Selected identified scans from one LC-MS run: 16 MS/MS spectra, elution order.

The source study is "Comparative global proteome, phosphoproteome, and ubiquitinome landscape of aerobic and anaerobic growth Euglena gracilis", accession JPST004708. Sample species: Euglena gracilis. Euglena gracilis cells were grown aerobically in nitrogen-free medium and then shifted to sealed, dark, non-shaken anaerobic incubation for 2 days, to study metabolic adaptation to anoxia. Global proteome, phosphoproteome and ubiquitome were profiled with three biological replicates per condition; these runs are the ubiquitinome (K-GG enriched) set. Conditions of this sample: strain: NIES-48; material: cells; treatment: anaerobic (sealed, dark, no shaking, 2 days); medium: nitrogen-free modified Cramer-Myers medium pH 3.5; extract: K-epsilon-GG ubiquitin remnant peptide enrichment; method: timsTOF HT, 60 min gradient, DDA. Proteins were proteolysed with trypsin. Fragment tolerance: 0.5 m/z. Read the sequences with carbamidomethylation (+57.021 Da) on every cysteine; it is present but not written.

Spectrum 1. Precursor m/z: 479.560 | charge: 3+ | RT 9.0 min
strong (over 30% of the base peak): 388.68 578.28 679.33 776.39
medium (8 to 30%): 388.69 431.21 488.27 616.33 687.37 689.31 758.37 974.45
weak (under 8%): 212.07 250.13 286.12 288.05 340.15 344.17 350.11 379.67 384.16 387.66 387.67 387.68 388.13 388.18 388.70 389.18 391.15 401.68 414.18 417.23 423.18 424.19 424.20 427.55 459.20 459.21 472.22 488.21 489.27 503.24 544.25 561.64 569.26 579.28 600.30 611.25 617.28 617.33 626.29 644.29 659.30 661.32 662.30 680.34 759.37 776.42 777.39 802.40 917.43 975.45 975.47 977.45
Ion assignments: 350.11: b3 | 401.68: y6 2+ | 459.21: y7 2+ | 488.27: y3 | 544.25: y9 2+ | 616.33: y4 | 626.29: y10 2+ | 661.32: y11 2+ | 687.37: y5 | 802.40: y6 | 917.43: y7 | 974.45: y8 | 975.45: y8 isotope
Leading candidate: DAYIGDDAQAK[+114.0429]R [fairly high, 90%]
Modifications: a diglycine remnant of ubiquitin on K11
Chemical formula: C59H93N19O23
Residues the ladder does not order: A10-R12

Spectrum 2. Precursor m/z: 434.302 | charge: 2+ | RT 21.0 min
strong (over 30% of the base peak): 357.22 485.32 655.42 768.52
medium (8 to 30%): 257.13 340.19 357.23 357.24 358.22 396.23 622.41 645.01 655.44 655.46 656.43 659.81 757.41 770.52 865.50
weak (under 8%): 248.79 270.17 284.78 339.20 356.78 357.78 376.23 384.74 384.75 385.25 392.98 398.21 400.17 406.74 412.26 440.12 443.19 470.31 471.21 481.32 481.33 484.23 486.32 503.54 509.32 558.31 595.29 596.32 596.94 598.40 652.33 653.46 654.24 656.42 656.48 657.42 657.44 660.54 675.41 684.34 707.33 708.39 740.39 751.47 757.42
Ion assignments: 270.17: b3 | 339.20: y3-H2O | 340.19: y3-NH3 | 357.22: y3 | 485.32: y4 | 486.32: y4 isotope | 598.40: y5 | 655.42: y6 | 751.47: y7-NH3 | 768.52: y7
Leading candidate: VLGLKPLK [high, 98%]
Modifications: none
Chemical formula: C42H78N10O9
Residues the ladder does not order: P6-K8

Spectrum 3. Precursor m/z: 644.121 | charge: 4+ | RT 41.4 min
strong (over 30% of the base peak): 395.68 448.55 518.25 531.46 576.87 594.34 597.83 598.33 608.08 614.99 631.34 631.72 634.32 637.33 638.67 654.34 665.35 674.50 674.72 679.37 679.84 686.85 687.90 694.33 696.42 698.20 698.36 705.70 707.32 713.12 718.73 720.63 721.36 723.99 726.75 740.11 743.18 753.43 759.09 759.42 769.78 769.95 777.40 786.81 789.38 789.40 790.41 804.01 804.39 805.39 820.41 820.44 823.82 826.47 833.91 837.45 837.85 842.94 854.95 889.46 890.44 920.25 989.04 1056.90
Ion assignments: 634.32: b13 2+ or b19 3+ | 674.50: y6 | 696.42: b7 | 740.11: y14 2+ or y21 3+ | 753.43: b8 | 769.95: b16 2+ | 789.40: y7 | 854.95: y16 2+ | 989.04: y19 2+
Leading candidate: ANLGKLVGLKTATSLAFVDIKNGDK [fairly high, 90%]
Modifications: none
Chemical formula: C115H197N31O35
Residues the ladder does not order: A1-L6, K10-A16, F17-V18, I20-K25

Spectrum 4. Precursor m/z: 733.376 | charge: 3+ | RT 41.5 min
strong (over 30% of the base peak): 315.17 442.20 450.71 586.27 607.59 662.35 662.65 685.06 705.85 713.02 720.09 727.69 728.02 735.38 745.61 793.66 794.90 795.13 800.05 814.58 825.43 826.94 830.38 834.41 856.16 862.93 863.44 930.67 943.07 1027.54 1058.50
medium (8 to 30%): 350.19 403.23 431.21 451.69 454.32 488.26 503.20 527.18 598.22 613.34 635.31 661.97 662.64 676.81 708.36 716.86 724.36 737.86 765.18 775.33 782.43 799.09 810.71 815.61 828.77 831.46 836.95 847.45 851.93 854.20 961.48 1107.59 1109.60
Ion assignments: 488.26: y4 | 586.27: y11 2+ | 635.31: y5 | 662.35: y18 3+ | 724.36: b6 | 727.69: precursor-H2O 3+ | 737.86: y14 2+ | 782.43: b15 2+ | 794.90: y15 2+ | 856.16: b16 2+ | 863.44: y16 2+ | 1027.54: b9 | 1058.50: y10
Leading candidate: TLCVHLGFVLGTAGHM[+15.9949]AELR [fairly high, 90%]
Modifications: oxidation on M16
Chemical formula: C96H156N28O27S2
Residues the ladder does not order: T1-L2, C3-V4, G7-V9, G11-H15, A17-R20

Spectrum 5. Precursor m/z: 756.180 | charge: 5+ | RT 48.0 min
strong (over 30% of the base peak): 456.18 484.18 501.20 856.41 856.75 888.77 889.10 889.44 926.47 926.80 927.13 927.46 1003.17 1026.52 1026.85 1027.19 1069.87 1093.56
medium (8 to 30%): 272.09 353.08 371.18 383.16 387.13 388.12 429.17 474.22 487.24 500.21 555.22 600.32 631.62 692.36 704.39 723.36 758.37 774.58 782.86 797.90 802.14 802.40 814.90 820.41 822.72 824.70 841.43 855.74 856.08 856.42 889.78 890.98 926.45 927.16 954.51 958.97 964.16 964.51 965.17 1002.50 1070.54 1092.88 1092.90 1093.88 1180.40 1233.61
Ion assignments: 371.18: b4-NH3 | 388.12: b4 | 484.18: b5-NH3 | 487.24: y4 | 501.20: b5 | 555.22: b6-NH3 | 600.32: y5 | 692.36: y12 2+ | 822.72: b23 3+ or y21 3+ | 856.41: b24 3+ | 889.10: y23 3+ | 926.80: y24 3+ | 964.51: y25 3+ | 1026.52: y27 3+
Leading candidate: SDANLAEADIIVVNGHEIKCIMATRNPEDLPWGK [high, 99%]
Modifications: only the fixed ones
Chemical formula: C163H262N46O53S2
Residues the ladder does not order: S1-N4, A6-E7, A8-D9, V12-M22, A23-T24, R25-D29, P31-K34

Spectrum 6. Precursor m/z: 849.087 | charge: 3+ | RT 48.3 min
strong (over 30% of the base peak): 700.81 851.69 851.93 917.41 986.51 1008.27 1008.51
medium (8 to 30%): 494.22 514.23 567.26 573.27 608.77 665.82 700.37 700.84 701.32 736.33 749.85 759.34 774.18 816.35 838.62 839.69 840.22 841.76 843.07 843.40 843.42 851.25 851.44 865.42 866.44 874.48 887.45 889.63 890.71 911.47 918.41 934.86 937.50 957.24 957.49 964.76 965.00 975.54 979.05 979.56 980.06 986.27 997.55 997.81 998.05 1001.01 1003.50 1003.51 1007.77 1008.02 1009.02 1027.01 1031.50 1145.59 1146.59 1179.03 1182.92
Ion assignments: 494.22: y4 | 573.27: b10 2+ | 700.37: b5 | 700.81: y12 2+ | 736.33: y13 2+ | 759.34: y6 | 816.35: y7 | 843.40: precursor-H2O 3+ | 865.42: b15 2+ | 911.47: b8 | 917.41: y8 | 918.41: y8 isotope | 1145.59: b10
Leading candidate: RPLWFPGGYAPSWLTGQHFGDR [high, 99%]
Modifications: none
Chemical formula: C121H165N33O29
Residues the ladder does not order: R1-F5, P6-G8, P11-L14, Q17-H18, F19-R22

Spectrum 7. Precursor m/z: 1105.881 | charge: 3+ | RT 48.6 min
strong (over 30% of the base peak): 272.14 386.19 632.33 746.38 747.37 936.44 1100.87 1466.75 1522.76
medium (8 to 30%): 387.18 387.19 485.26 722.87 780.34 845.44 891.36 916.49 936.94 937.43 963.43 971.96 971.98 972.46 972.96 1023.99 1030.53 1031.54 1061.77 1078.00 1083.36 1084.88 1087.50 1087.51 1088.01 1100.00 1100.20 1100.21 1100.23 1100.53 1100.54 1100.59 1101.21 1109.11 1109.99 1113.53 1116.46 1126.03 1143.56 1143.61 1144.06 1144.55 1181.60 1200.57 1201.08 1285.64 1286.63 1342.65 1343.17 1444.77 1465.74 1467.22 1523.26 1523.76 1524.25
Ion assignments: 272.14: y2 or b3 | 386.19: y3 | 387.18: y3 isotope | 485.26: y4 | 632.33: y5 | 722.87: y13 2+ | 746.38: y6 | 747.37: y6 isotope | 780.34: b15 2+ | 845.44: y7 | 891.36: b8 | 916.49: y8 | 936.44: b19 2+ | 972.46: b20 2+ | 1030.53: y9 | 1031.54: y9 isotope | 1078.00: b22-H2O 2+ | 1087.50: b22 2+ | 1100.20: precursor-H2O 3+ | 1143.61: y10 | 1200.57: b24 2+ | 1285.64: b26 2+ | 1342.65: b27 2+ | 1444.77: y13 | 1465.74: b29 2+ | 1522.76: y29 2+ or b30 2+
Leading candidate: AAEYM[+15.9949]THAPLGSLNSVGGVATEINAVNFVNPR [fairly high, 90%]
Modifications: oxidation on M5
Chemical formula: C144H227N41O47S
Residues the ladder does not order: A1-A8, P9-S15, V16-V19, T21-E22, N30-R32

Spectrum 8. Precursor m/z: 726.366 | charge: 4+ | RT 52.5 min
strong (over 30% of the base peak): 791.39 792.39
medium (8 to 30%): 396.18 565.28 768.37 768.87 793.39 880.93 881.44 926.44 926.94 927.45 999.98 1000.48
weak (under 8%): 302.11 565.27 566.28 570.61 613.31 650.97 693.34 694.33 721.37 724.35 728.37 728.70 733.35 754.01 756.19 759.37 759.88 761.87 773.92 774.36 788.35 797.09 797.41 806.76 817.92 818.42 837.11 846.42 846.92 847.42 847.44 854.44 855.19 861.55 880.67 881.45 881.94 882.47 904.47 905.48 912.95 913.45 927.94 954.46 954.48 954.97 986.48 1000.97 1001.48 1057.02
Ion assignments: 302.11: a3 | 396.18: y6 2+ | 565.28: y4 | 566.28: y4 isotope | 693.34: b6 | 694.33: y5 | 768.87: b14 2+ | 791.39: y6 | 792.39: y6 isotope | 817.92: b15 2+ | 846.42: b16 2+ | 904.47: y7 | 905.48: y7 isotope | 926.44: b17 2+ | 999.98: b18 2+
Leading candidate: EAELIHGRWAMLGAVGCFLPEYLNR [fairly high, 90%]
Modifications: only the fixed ones
Chemical formula: C131H200N36O35S2
Residues the ladder does not order: E1-H6, G7-A14, Y22-R25

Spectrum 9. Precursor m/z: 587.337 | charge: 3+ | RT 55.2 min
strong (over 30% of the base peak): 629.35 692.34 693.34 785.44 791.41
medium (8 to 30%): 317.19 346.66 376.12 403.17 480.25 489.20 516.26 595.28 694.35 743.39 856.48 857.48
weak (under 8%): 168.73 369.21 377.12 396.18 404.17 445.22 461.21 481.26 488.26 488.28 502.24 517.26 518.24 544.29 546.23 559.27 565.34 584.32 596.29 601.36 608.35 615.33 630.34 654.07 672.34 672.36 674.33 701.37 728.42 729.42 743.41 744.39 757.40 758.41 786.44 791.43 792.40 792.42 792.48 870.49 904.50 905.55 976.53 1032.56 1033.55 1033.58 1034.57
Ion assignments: 317.19: y3 | 346.66: y6 2+ | 396.18: y7 2+ | 445.22: b4 | 480.25: y4 | 481.26: y4 isotope | 516.26: b5 | 517.26: b5 isotope | 595.28: y5 | 596.29: y5 isotope | 601.36: a6 | 629.35: b6 | 630.34: b6 isotope | 674.33: y6-H2O | 692.34: y6 | 728.42: b7 | 785.44: b8 | 786.44: b8 isotope | 791.41: y7 | 856.48: b9 | 904.50: y8 | 905.55: y8 isotope | 1032.56: y10
Leading candidate: LAM[+15.9949]LAIVGALVPDYLGK [high, 99%]
Modifications: oxidation on M3
Chemical formula: C82H138N18O22S
Residues the ladder does not order: L1-L4, L15-K17

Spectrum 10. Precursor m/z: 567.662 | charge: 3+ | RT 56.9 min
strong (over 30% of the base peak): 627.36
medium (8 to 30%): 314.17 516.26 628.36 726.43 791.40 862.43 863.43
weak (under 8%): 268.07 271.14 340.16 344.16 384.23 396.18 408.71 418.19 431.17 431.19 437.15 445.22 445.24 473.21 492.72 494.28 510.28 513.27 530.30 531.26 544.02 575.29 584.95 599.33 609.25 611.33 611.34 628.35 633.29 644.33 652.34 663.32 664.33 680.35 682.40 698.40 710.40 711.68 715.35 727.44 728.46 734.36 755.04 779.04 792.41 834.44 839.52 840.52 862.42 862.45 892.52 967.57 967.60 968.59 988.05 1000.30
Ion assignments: 271.14: y2-NH3 | 314.17: b3-H2O or y5 2+ | 384.23: y3-NH3 | 445.24: b4 | 513.27: y4-NH3 | 516.26: b5 | 530.30: y4 | 627.36: y5 | 628.35: y5 isotope | 663.32: b6 | 726.43: y6 | 727.44: y6 isotope | 734.36: b7 | 791.40: b8 | 792.41: b8 isotope | 839.52: y7 | 862.43: b9 | 967.57: y9
Leading candidate: LAM[+15.9949]LAFAGALVPELLR [high, 99%]
Modifications: oxidation on M3
Chemical formula: C79H133N19O20S
Residues the ladder does not order: L1-L4, E13-R16

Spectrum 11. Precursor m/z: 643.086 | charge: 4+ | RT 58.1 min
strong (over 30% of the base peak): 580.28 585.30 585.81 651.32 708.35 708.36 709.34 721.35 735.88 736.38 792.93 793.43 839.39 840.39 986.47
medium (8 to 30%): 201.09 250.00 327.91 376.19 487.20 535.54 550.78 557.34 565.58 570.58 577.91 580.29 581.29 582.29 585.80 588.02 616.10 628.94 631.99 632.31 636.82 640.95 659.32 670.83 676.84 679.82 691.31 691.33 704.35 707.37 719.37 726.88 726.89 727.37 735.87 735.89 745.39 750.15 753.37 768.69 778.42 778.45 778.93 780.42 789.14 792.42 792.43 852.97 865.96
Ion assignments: 201.09: a2 | 376.19: y4 | 580.28: y6 | 585.30: b11 2+ | 651.32: b12 2+ | 691.33: y7-NH3 | 707.37: b13 2+ | 708.35: y7 | 726.89: b14-H2O 2+ | 736.38: b14 2+ | 780.42: b7-NH3 | 792.93: b15 2+ | 839.39: y8 | 840.39: y8 isotope | 865.96: b16 2+ | 986.47: y9
Leading candidate: EVKNGRLAMLGMLGLFMQGFATGK [fairly high, 90%]
Modifications: none
Chemical formula: C114H189N31O30S3
Residues the ladder does not order: E1-G11, G19-F20, A21-K24

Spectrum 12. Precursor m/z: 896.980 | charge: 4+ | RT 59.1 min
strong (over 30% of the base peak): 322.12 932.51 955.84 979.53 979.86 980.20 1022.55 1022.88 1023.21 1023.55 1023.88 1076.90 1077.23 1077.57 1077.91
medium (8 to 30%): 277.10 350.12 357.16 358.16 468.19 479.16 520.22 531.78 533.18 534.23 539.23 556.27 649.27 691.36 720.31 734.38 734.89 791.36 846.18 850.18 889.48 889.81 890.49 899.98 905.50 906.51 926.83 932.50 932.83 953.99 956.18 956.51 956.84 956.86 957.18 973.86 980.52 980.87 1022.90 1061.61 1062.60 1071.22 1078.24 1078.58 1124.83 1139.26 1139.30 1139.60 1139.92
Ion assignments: 357.16: b3 | 520.22: b4 | 649.27: b5 | 720.31: b6 | 791.36: b7 | 889.81: y26 3+ | 899.98: y17 2+ | 905.50: y8 | 906.51: y8 isotope | 932.51: y27 3+ | 955.84: y28 3+ | 979.86: y29 3+ | 1022.55: y30 3+ | 1061.61: y10 | 1076.90: y31 3+ | 1139.26: y32 3+
Leading candidate: GIWYEAAQNAGIGVKEVAIFTAAYGVFEVARGVK [fairly high, 90%]
Modifications: none
Chemical formula: C167H254N42O46
Residues the ladder does not order: G1-I2, N9-V17, A18-Y24, G25-V26, F27-K34

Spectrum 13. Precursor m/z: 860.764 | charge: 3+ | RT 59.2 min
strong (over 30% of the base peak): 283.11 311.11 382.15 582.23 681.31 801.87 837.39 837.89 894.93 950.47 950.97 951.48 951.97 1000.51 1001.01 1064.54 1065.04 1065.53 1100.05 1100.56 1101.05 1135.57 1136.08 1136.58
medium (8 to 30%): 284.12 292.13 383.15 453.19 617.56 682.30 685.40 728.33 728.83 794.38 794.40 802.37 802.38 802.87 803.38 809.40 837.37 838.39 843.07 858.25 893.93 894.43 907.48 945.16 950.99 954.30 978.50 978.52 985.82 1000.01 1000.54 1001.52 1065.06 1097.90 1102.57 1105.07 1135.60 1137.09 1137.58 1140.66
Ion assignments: 283.11: a2 | 311.11: b2 | 382.15: b3 | 383.15: b3 isotope | 453.19: b4 | 582.23: b5 | 681.31: b6 | 682.30: b6 isotope | 728.33: y11 2+ | 794.40: b7 | 801.87: y12 2+ | 809.40: y6-NH3 | 837.89: y13 2+ | 893.93: y14 2+ | 907.48: b8 | 950.47: y15 2+ | 978.52: b9 | 1000.51: y16 2+ | 1065.04: y17 2+ | 1065.53: b18 2+ | 1100.05: y18 2+ | 1136.08: y19 2+
Leading candidate: FYAAEVILAFEYIHSM[+15.9949]DILYR [high, 99%]
Modifications: oxidation on M16
Chemical formula: C123H178N26O33S
Residues the ladder does not order: F1-Y2, E11-I18, L19-R21

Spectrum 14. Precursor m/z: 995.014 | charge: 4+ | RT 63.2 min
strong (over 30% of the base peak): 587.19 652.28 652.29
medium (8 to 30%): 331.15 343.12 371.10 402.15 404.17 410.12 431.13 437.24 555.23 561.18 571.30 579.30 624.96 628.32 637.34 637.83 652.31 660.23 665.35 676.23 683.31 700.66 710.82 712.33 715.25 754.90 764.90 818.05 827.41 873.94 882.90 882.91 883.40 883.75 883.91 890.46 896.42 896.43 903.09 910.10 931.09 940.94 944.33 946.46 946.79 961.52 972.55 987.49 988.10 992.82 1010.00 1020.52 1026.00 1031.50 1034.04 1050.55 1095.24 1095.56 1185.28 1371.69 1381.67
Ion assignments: 371.10: b3-H2O | 555.23: y4 | 587.19: b5-H2O | 652.29: y5 | 676.23: b6 | 715.25: b7-H2O | 873.94: b20-H2O 2+ | 883.40: b20 2+ | 896.43: y7 | 1026.00: b23 2+ | 1050.55: y19 2+ | 1371.69: b30 2+ | 1381.67: b15
Leading candidate: EMQSEAGAAGALHGALAAGAIATTFTASQGLLLMIPNMYK [fairly high, 90%]
Modifications: none
Chemical formula: C174H282N46O54S3
Residues the ladder does not order: E1-A6, G7-A15, L16-A20, A22-T23, T24-G30, M34-I35, N37-K40

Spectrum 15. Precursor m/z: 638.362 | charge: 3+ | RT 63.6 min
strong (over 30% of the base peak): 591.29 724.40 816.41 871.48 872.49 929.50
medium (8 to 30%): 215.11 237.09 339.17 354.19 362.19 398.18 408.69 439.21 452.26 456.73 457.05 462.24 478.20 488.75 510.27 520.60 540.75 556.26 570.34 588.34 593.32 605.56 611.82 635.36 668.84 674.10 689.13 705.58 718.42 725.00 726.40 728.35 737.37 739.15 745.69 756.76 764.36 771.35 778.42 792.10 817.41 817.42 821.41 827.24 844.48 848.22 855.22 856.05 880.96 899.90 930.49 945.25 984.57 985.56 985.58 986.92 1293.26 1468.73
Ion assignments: 237.09: a2 | 408.69: b8 2+ | 478.20: b4 | 510.27: y4 | 591.29: b5 | 718.42: y13 2+ | 724.40: y6 | 728.35: b7-NH3 | 816.41: b8 | 871.48: y7 | 929.50: b9 | 930.49: b9 isotope | 984.57: y8 | 985.56: y8 isotope
Leading candidate: TYVNLPGAILFTIIYSK [high, 99%]
Modifications: none
Chemical formula: C93H145N19O24
Residues the ladder does not order: T1-N4, P6-A8, T12-I13, I14-K17

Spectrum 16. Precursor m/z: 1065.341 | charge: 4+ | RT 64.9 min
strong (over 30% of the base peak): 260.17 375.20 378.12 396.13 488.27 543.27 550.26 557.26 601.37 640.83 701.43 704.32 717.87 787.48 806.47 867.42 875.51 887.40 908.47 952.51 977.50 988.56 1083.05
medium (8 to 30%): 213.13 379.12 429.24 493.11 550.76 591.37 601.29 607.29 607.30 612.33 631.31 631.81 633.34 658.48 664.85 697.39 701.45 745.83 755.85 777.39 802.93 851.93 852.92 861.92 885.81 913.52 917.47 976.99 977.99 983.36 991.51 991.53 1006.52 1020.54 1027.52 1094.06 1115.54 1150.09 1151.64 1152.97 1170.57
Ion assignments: 213.13: b2 | 260.17: y2 | 375.20: y3 | 488.27: y4 | 601.37: y5 | 697.39: y12 2+ | 787.48: y7 | 917.47: y16 2+ or b17 2+ | 952.51: b10 | 988.56: y9 | 1083.05: b20 2+ | 1151.64: y10
Leading candidate: VLPGWGTAGIM[+15.9949]LIFM[+15.9949]TLFAIFLTIILEIYNSSVILDIK [fairly high, 90%]
Modifications: oxidation on M11 and oxidation on M15
Chemical formula: C205H325N41O52S2
Residues the ladder does not order: V1-L2, P3-I10, M11-I20, F21-L26, E27-I28, N30-S31, S32-V33, I37-K38